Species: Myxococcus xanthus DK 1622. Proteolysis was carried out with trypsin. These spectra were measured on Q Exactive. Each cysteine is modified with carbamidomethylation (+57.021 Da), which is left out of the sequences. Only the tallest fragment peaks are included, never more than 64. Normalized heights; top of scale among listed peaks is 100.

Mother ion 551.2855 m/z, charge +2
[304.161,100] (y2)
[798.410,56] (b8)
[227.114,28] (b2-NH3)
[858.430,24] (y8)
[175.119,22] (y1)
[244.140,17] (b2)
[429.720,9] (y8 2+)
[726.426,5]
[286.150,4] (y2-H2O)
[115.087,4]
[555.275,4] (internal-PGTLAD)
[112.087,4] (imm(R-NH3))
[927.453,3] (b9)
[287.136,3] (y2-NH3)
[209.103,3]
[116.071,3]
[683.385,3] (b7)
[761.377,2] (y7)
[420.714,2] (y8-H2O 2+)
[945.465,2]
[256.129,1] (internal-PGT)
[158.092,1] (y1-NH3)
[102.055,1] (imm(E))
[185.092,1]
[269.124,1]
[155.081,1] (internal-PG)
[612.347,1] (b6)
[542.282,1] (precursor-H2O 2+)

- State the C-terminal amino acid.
  Arginine [R].

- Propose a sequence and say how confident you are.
  - SRPGTLADER, very strong, 99%

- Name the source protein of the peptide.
  Peptidase, M16 (Pitrilysin) family (MXAN_1624, Q1DBU7), residues 183 to 192.

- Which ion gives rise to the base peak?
  The peak at m/z 304.161 comes from y2, that is, the last 2 residues (ER), charge 1+.

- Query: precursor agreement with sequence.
  The m/z should be 551.2860 in theory, so the error is -0.9 ppm.

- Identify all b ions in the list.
  b2, b6, b7, b8 and b9.